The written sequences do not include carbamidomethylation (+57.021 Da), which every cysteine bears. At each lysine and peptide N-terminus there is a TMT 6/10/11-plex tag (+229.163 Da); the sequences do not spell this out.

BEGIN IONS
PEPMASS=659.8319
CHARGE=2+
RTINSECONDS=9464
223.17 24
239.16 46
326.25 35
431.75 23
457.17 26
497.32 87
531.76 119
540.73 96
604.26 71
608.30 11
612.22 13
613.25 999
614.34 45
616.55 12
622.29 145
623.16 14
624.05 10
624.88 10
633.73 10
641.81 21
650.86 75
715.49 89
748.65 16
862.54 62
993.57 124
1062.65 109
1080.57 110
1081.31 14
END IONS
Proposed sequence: DLGSIFMSYG
How sure: 0.90
Runners-up: none found
Modified residues: only the fixed ones
Molecular formula: C57[13C]4H92N11[15N]O18S
Share of listed intensity explained: 35%
Cleavages seen: 4 of 9
Cleavage: one end was not made by the enzyme
Peaks accounted for: 239.16 y2; 326.25 y3; 457.17 y4; 497.32 b3-H2O; 604.26 y5; 650.86 p-H2O++; 715.49 b5; 862.54 b6; 993.57 b7; 1062.65 b8-H2O; 1080.57 b8

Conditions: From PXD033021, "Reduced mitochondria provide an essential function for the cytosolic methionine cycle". Origin (species): Paratrimastix pyriformis. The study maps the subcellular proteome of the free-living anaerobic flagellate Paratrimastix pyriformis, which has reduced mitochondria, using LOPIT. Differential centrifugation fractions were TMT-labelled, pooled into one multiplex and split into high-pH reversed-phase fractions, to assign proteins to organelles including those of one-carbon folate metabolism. Conditions of this sample: material: cells; tmt channels: differential centrifugation subcellular fractions (LOPIT). Digestion enzyme: trypsin. The instrument was Orbitrap Fusion, and the fragmentation method was CID. Fragment m/z values are accurate only to about 0.5.